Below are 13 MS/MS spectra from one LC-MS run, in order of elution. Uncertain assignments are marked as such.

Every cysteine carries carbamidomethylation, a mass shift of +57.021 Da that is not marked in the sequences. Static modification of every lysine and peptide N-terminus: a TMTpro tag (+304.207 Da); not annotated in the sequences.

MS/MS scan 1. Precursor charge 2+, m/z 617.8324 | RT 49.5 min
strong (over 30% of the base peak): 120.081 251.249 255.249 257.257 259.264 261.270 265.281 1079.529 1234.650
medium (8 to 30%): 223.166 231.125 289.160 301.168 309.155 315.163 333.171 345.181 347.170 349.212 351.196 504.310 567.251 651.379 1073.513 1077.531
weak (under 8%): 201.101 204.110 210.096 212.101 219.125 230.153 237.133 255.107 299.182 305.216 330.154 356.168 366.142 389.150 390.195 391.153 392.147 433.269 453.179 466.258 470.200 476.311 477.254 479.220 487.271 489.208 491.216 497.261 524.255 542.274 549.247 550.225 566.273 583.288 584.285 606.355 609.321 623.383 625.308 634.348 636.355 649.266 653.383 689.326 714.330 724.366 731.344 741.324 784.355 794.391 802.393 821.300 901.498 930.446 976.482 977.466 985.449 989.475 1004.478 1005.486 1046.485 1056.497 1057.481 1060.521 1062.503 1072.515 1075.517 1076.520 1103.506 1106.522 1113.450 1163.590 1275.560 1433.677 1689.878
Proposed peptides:
1. QAFPN[Ammonia-loss]TNR, probability 20%
2. QAFPNTN[Ammonia-loss]R, probability 15%
The peaks do not settle the modification site.
Matched peaks, taking the likeliest candidate: 120.081 is imm F | 289.160 is y2 | 305.216 is cleaved tag | 433.269 is b1 | 470.200 is y4-NH3 | 476.311 is a2 | 504.310 is b2 | 566.273 is y5-H2O | 567.251 is y5-NH3 | 584.285 is y5 | 609.321 is prec-NH3++ | 623.383 is a3 | 634.348 is b3-NH3 | 651.379 is b3 | 714.330 is y6-NH3 | 731.344 is y6 | 802.393 is y7 | 1060.521 is b7 | 1234.650 is prec

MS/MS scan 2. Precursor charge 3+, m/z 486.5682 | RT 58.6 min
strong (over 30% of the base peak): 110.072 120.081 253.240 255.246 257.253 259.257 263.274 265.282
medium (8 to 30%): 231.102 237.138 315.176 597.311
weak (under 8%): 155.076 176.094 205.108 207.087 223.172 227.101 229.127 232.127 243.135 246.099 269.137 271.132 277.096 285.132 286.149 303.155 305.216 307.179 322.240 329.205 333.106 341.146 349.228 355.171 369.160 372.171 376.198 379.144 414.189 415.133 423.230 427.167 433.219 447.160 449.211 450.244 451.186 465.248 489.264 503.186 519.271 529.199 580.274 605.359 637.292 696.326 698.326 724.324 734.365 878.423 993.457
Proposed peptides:
1. CDGSHFFQR, probability 60%
Matched peaks: 110.072 is imm H | 120.081 is imm F | 286.149 is y2-NH3 | 305.216 is cleaved tag | 433.219 is y3-NH3 | 450.244 is y3 | 465.248 is b1 | 580.274 is b2 | 597.311 is y4 | 637.292 is b3 | 696.326 is a4 | 724.324 is b4 | 734.365 is y5 | 878.423 is y7 | 993.457 is y8

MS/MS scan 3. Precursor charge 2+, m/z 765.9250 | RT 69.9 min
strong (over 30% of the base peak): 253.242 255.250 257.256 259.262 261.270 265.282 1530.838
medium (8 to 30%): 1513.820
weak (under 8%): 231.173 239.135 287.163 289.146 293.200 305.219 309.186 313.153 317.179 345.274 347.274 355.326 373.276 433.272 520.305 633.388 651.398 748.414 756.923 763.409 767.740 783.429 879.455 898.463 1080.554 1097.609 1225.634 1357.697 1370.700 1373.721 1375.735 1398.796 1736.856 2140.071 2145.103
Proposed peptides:
1. QSIDMSKN, probability 85%
Explained intensity: 19%; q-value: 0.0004
Matched peaks: 433.272 is b1 | 520.305 is b2 | 633.388 is b3 | 748.414 is b4 | 756.923 is prec-H2O++ | 783.429 is y4 | 879.455 is b5 | 898.463 is y5 | 1398.796 is b7 | 1530.838 is prec

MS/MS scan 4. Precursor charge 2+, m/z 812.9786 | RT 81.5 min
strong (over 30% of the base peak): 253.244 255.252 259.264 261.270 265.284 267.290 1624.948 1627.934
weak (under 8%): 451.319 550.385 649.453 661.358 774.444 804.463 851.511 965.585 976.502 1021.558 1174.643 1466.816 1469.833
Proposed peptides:
1. GQNGISDVVK, probability 90%
Explained intensity: 33%; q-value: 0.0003
Matched peaks: 451.319 is y1 | 550.385 is y2 | 649.453 is y3 | 661.358 is b4 | 774.444 is b5 | 804.463 is prec-NH3++ | 851.511 is y5 | 976.502 is b7 | 1174.643 is b9 | 1624.948 is prec

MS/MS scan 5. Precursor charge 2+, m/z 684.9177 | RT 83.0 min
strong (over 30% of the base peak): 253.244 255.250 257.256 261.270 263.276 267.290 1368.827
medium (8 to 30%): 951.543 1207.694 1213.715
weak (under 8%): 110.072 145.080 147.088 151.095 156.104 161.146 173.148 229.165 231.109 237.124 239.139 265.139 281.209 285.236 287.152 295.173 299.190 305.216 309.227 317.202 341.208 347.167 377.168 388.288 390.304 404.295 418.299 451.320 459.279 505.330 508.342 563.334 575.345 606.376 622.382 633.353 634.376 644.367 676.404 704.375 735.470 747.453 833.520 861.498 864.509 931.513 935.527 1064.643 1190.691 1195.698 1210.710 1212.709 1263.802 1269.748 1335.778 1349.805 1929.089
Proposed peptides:
1. ISELNGK, probability 90%
Explained intensity: 17%; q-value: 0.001
Matched peaks: 305.216 is cleaved tag | 390.304 is a1 | 418.299 is b1 | 451.320 is y1 | 505.330 is b2 | 508.342 is y2 | 606.376 is a3 | 622.382 is y3 | 634.376 is b3 | 676.404 is prec-NH3++ | 735.470 is y4 | 747.453 is b4 | 861.498 is b5 | 864.509 is y5 | 951.543 is y6 | 1368.827 is prec

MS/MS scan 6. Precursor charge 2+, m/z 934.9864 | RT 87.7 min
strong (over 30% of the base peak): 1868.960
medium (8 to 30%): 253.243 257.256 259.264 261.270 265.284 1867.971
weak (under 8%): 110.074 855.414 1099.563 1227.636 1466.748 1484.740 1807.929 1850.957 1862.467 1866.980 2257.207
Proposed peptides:
1. SGFGSDFGGTGSGK, probability 60%
Matched peaks: 855.414 is b6 | 1868.960 is prec

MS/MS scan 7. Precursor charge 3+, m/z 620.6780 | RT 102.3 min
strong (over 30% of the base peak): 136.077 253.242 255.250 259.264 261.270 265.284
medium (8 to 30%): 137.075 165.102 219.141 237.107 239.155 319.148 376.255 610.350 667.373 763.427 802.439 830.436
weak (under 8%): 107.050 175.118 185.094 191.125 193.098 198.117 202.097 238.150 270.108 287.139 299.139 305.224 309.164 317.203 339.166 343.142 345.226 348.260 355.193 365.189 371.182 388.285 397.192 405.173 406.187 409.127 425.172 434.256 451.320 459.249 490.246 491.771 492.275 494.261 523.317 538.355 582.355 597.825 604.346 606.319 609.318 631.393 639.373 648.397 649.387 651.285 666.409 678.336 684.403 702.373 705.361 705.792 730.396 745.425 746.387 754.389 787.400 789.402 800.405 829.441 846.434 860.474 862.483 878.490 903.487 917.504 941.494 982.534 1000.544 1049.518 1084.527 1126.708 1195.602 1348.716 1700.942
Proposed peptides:
1. AFSGYLGPD[Dehydrated]QSK, probability 90%
Explained intensity: 22%; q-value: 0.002
Matched peaks: 136.077 is imm Y | 348.260 is a1 | 376.255 is b1 | 451.320 is y1 | 459.249 is y6++ | 523.317 is b2 | 538.355 is y2 | 582.355 is a3 | 610.350 is b3 | 648.397 is y3-H2O | 649.387 is y3-NH3 | 666.409 is y3 | 667.373 is b4 | 745.425 is y4-H2O | 746.387 is y4-NH3 | 763.427 is y4 | 802.439 is a5 | 830.436 is b5 | 860.474 is y5 | 917.504 is y6 | 982.534 is b7-H2O | 1000.544 is b7

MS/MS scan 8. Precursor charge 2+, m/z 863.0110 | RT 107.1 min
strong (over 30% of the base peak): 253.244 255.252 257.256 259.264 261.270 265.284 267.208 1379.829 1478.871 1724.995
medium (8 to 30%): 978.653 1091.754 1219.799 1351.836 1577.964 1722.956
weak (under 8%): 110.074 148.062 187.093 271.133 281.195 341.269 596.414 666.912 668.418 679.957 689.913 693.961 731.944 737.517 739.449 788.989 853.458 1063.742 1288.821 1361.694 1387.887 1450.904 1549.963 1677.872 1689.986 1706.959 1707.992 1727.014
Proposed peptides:
1. KLQIQCVVE, probability 75%
Matched peaks: 148.062 is y1 | 737.517 is b1 | 978.653 is b3 | 1063.742 is a4 | 1091.754 is b4 | 1219.799 is b5 | 1351.836 is a6 | 1379.829 is b6 | 1549.963 is a8 | 1577.964 is b8

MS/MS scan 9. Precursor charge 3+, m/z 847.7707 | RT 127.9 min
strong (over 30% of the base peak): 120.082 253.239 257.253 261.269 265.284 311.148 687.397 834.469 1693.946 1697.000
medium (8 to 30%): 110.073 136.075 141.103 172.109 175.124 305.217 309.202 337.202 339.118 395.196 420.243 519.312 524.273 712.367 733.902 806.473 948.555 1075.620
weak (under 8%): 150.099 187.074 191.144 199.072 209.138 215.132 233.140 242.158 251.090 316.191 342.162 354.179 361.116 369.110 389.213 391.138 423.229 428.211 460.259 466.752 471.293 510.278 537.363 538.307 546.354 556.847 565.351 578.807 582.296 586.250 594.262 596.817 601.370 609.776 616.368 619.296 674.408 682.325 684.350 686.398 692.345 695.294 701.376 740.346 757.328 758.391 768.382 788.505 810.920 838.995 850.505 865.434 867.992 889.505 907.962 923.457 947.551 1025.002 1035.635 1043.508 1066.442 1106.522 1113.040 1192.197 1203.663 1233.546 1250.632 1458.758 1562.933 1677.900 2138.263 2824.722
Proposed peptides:
1. DVPAFLQQSQNSGPGQAAVWH, probability 90%
Explained intensity: 23%; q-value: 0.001
Matched peaks: 110.073 is imm H | 120.082 is imm F | 305.217 is cleaved tag | 342.162 is y2 | 354.179 is internal PGQA | 420.243 is b1 | 460.259 is internal AFLQ | 519.312 is b2 | 616.368 is b3 | 687.397 is b4 | 768.382 is y7 | 806.473 is a5 | 834.469 is b5 | 865.434 is y8 | 947.551 is b6 | 1075.620 is b7 | 1106.522 is y11-NH3 | 1203.663 is b8

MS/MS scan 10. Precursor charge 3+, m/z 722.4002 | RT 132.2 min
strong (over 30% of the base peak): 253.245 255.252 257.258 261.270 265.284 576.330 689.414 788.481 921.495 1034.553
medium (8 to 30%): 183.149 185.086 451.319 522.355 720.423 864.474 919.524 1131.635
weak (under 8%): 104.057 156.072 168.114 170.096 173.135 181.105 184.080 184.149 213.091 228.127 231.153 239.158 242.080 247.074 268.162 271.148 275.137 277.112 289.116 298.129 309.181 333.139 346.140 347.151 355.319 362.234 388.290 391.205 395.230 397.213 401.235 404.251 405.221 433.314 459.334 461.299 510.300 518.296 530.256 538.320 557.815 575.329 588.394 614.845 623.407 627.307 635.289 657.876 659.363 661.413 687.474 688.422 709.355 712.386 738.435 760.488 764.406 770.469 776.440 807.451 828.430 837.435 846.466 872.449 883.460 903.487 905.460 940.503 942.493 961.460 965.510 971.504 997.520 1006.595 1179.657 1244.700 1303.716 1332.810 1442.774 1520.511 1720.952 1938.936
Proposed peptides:
1. GVDIVMDPLGGS[Dehydrated]DTAK, probability 70%
2. GVDIVMDPLGGSD[Dehydrated]TAK, probability 15%
The peaks do not settle the modification site.
Matched peaks, taking the likeliest candidate: 346.140 is internal VMD | 362.234 is b1 | 395.230 is y5-H2O++ | 433.314 is a2 | 451.319 is y1 | 461.299 is b2 | 522.355 is y2 | 576.330 is b3 | 623.407 is y3 | 689.414 is b4 | 720.423 is y4-H2O | 738.435 is y4 | 760.488 is a5 | 770.469 is b5-H2O | 788.481 is b5 | 807.451 is y5 | 846.466 is y6-H2O | 864.474 is y6 | 903.487 is y7-H2O | 919.524 is b6 | 921.495 is y7 | 1034.553 is b7 | 1131.635 is y9 | 1244.700 is b9

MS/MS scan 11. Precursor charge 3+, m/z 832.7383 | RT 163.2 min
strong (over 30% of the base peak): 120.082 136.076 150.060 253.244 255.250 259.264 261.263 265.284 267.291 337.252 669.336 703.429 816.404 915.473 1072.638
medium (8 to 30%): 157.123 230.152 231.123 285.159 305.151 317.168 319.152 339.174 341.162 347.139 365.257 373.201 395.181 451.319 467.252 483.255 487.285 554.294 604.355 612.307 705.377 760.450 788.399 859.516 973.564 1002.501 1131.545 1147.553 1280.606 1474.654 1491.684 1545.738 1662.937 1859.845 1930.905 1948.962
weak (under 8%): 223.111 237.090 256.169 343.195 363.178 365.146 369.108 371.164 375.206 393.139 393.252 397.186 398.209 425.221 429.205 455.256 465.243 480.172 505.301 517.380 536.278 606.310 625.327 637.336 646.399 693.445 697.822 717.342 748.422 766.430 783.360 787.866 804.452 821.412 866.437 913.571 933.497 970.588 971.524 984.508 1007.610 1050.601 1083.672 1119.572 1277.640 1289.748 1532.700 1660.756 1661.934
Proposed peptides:
1. CFGFVSYDNPVSAQAAIQSM, probability 90%
Explained intensity: 32%; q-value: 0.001
Matched peaks: 120.082 is imm F | 136.076 is imm Y | 150.060 is y1 | 237.090 is y2 | 347.139 is y3-H2O | 365.146 is y3 | 393.139 is internal YDN | 465.243 is b1 | 480.172 is internal SYDN | 483.255 is internal PVSAQ | 554.294 is internal PVSAQA | 612.307 is b2 | 669.336 is b3 | 816.404 is b4 | 915.473 is b5 | 984.508 is b6-H2O | 1002.501 is b6 | 1147.553 is b7-H2O | 1280.606 is b8 | 1474.654 is b10-NH3 | 1491.684 is b10 | 1660.756 is b12-NH3 | 1859.845 is b14-NH3 | 1930.905 is b15-NH3

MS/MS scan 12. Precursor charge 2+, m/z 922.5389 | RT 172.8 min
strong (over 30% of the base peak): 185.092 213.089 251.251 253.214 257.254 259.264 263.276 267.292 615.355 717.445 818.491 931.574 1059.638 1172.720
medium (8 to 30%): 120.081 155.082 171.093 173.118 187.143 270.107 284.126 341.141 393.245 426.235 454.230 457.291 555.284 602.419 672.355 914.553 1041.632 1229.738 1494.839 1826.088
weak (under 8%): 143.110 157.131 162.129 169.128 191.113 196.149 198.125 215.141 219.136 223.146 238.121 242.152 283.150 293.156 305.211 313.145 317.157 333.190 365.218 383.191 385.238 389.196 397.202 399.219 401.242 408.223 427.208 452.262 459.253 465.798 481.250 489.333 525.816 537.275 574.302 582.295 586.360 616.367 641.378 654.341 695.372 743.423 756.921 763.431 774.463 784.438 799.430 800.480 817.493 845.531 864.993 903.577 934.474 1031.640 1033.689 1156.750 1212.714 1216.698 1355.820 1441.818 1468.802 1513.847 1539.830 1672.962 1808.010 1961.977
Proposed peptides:
1. ALLDTLQLGPDALTV, probability 99%
Explained intensity: 34%; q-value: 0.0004
Matched peaks: 219.136 is y2 | 270.107 is internal GPD | 284.126 is internal PDA | 305.211 is cleaved tag | 383.191 is internal LGPD | 489.333 is b2 | 602.419 is b3 | 654.341 is y7-H2O | 672.355 is y7 | 717.445 is b4 | 800.480 is b5-H2O | 818.491 is b5 | 903.577 is a6 | 931.574 is b6 | 1031.640 is a7 | 1041.632 is b7-H2O | 1059.638 is b7 | 1172.720 is b8 | 1212.714 is b9-NH3 | 1229.738 is b9 | 1441.818 is b11 | 1494.839 is b12-H2O

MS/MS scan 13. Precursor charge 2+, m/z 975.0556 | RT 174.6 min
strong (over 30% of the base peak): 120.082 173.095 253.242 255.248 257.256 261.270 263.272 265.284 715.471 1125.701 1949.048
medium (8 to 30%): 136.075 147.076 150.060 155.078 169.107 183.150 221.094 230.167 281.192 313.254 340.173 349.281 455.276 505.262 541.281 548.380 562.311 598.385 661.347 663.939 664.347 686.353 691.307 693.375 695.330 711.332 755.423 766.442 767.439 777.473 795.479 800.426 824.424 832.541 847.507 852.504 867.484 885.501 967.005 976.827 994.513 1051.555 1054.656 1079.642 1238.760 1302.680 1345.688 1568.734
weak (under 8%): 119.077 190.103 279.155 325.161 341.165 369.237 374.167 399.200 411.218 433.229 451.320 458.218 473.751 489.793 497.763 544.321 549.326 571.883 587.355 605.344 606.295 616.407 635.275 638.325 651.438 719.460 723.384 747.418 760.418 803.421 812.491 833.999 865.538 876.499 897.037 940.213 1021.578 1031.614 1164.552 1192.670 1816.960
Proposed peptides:
1. TPIVPLEALPYTLSM, probability 50%
Matched peaks: 136.075 is imm Y | 150.060 is y1 | 598.385 is b3-H2O | 616.407 is b3 | 711.332 is y6 | 715.471 is b4 | 824.424 is y7 | 1054.656 is b7 | 1125.701 is b8 | 1238.760 is b9

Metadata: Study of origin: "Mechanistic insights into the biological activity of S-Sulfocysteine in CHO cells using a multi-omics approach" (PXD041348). Organism of origin: Cricetulus griseus. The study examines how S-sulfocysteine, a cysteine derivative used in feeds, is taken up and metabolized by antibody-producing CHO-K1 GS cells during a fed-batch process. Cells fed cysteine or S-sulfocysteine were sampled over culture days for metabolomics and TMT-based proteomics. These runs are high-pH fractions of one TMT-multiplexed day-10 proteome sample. Experimental condition: run type: fraction series; strain: CHO-K1 GS; material: cells; extract: tryptic peptides, high pH reversed-phase fraction; fraction: fraction 3. Protease: trypsin. Instrument = timsTOF Pro.